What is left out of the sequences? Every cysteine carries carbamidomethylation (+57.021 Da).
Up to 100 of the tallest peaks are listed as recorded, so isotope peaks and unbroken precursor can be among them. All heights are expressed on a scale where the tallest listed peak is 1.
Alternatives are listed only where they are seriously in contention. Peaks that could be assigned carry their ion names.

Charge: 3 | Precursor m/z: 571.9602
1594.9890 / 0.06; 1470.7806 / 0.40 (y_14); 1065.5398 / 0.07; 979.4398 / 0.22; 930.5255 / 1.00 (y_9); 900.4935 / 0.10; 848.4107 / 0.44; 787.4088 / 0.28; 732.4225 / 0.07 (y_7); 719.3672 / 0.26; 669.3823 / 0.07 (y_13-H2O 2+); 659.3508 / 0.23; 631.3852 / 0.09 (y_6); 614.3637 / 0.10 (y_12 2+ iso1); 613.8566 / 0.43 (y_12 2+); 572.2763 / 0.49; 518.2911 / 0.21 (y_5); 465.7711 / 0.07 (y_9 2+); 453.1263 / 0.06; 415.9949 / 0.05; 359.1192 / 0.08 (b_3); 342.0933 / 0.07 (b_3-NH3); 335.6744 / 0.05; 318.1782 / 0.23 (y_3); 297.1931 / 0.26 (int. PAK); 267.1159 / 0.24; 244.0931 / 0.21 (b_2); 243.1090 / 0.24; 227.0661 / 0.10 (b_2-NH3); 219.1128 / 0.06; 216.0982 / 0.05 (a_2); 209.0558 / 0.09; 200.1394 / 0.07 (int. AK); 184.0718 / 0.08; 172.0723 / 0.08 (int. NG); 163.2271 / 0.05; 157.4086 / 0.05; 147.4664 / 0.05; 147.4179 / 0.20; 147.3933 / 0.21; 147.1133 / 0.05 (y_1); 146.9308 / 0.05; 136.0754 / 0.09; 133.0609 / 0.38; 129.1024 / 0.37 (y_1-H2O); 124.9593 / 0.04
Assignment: DQDEPAKPTTLTVNGK
How sure: almost certain
Competing matches: none
Modified residues: none | Elemental formula: C72H120N20O28 | Precursor error: +0.4 ppm | Backbone bonds with an ion: 9 of 15 | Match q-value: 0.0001 | Protein: Constitutive coactivator of PPAR-gamma-like protein 1 isoform X1 (LOC113502610, A0A7E5WH63) | Residues: 853-868 | Organism: Trichoplusia ni | Observed mass: 1712.859 Da

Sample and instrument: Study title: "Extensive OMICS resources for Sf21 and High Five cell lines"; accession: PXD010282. Organisms in this study: Spodoptera frugiperda and Trichoplusia ni. Experimental condition: strain: High Five; material: cells; extract: tryptic peptides, high pH reversed-phase prefractionated; method: MaxQuant Andromeda peak list, HCD FTMS. Proteins were digested with trypsin. Where isotope peaks gave a fragment's charge, it was converted to its singly charged m/z.